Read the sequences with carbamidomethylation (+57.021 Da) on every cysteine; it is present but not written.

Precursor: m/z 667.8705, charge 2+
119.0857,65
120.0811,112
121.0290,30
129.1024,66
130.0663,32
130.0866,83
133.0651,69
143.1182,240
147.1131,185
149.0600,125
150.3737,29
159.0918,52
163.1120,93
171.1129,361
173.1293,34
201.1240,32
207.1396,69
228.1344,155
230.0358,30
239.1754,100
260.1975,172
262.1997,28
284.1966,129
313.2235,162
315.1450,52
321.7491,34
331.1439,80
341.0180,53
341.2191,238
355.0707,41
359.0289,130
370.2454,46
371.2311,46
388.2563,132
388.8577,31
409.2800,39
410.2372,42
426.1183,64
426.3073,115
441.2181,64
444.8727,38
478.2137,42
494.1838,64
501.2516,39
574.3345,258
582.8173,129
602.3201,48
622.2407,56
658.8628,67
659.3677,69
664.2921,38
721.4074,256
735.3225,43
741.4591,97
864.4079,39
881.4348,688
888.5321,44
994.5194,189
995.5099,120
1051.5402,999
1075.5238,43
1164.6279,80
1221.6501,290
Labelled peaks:
mz,ion
147.1131,y1
260.1975,y2
388.2563,y3
574.3345,y4
721.4074,y5
881.4348,y6
441.2181,y6^2
994.5194,y7
1051.5402,y8
1164.6279,y9
582.8173,y9^2
1221.6501,y10
171.1129,b2
284.1966,b3
341.2191,b4
129.1024,y1-18
130.0866,y1-17
370.2454,y3-18
371.2311,y3-17
864.4079,y6-17
143.1182,a2
313.2235,a4
658.8628,prec-18^2
228.1344,GIG internal
315.1450,WQ internal
331.1439,GLC internal
478.2137,GLCF internal
494.1838,CFW internal
622.2407,CFWQ internal
120.0811,imm(F)
159.0918,imm(W)
659.3677,prec-18^2+i
Best match: IGIGLCFWQLK
Confidence: very strong, 99%
Lower-ranked matches: nothing close
Monoisotopic mass: 1333.7217 Da
Intensity explained: 76%
Cleavages seen: 10 of 10
Source protein: RNA polymerase-associated protein CTR9 (CTR9, P89105)
Taxon: Saccharomyces cerevisiae
Neutral mass: 1333.726 Da
Order not shown by the fragments: none

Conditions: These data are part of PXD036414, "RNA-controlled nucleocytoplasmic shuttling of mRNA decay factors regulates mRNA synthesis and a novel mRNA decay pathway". Origin (species): Saccharomyces cerevisiae. Sample conditions: treatment: anti-FLAG pull-down (bait Xrn1-FLAG); extract: SDS-PAGE in-gel tryptic digest. Enzymatic digestion was performed using trypsin. Instrument: Q Exactive, HCD.